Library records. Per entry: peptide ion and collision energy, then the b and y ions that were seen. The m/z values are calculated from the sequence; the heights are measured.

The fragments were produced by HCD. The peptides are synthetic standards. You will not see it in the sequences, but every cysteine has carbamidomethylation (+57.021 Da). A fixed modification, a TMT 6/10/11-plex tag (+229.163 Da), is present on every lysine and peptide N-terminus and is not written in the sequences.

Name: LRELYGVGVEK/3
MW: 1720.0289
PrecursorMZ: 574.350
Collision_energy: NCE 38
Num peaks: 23
250.181 5 b2++
302.697 4 y3++
314.703 12 b3++
343.254 7 b1
371.245 10 b4++
376.276 78 y1
452.776 26 b5++
481.287 41 b6++
505.318 100 y2
530.821 30 b7++
559.332 47 b8++
604.387 23 y3
608.866 15 b9++
661.408 99 y4
673.388 19 b10++
760.477 11 y5
817.498 21 y6
904.545 22 b5
961.567 15 b6
1060.635 6 b7
1117.657 11 b8
1216.725 5 b9
1345.768 4 b10

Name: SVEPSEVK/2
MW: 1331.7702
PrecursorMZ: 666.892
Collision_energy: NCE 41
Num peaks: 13
317.202 70 b1
376.276 56 y1
416.271 46 b2
475.344 37 y2
545.313 88 b3
604.387 16 y3
691.419 12 y4
729.398 6 b5
788.472 100 y5
858.441 36 b6
917.514 17 y6
957.509 11 b7
1016.583 12 y7

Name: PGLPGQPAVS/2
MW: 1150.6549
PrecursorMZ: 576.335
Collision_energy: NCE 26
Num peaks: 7
205.118 11 y2
373.208 31 y4
497.328 38 b3
651.403 3 b5
655.341 4 y7
779.461 100 b6
947.551 20 b8

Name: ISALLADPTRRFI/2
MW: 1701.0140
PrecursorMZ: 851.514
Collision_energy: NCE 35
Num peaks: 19
343.254 19 b1
395.240 5 y6++
430.286 10 b2
435.271 9 y3
501.323 14 b3
591.373 2 y4
614.407 21 b4
634.382 2 b10++
680.391 1 y12++
712.433 8 b11++
727.492 16 b5
785.967 4 b12++
789.473 96 y6
798.529 9 b6
904.500 2 y7
913.556 100 b7
975.537 2 y8
1088.621 1 y9
1359.774 2 y12

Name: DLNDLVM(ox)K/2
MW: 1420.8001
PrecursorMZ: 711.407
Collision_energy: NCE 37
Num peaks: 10
345.197 67 b1
376.276 36 y1
458.281 21 b2
523.311 6 y2
572.324 15 b3
622.380 6 y3
687.351 100 b4
735.464 6 y4
800.435 33 b5
899.504 24 b6